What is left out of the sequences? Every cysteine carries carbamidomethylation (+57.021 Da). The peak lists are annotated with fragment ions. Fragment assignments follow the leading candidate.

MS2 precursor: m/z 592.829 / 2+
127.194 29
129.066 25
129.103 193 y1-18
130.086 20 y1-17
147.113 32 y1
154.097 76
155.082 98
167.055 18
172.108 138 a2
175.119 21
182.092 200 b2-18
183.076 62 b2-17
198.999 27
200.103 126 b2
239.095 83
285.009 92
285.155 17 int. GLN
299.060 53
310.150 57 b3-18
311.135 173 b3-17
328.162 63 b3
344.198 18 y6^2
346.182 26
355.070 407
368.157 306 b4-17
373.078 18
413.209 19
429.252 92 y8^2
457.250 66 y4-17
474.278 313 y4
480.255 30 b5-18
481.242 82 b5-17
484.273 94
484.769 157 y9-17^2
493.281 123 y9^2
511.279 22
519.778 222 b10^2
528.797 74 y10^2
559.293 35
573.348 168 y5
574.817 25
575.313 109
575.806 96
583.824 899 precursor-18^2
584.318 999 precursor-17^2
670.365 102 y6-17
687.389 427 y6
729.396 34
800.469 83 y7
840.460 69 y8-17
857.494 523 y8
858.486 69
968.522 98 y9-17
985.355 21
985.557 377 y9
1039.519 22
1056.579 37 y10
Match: QAQGLNVGNRK
Reliability: 0.99
Runners-up: none
Modifications: none | Elemental formula: C48H85N19O16 | Calculated monoisotopic mass: 1183.6422 Da | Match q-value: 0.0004

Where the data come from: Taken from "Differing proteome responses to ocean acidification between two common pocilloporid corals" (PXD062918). Biological source: Stylophora pistillata. The sample: material: whole body tissue; treatment: seawater pCO2 ~480 ppm (control); time: 62 days; medium: seawater at 28 C; method: Q Exactive HF, label-free. The proteins were cleaved with trypsin. For these spectra the fragmentation method was HCD.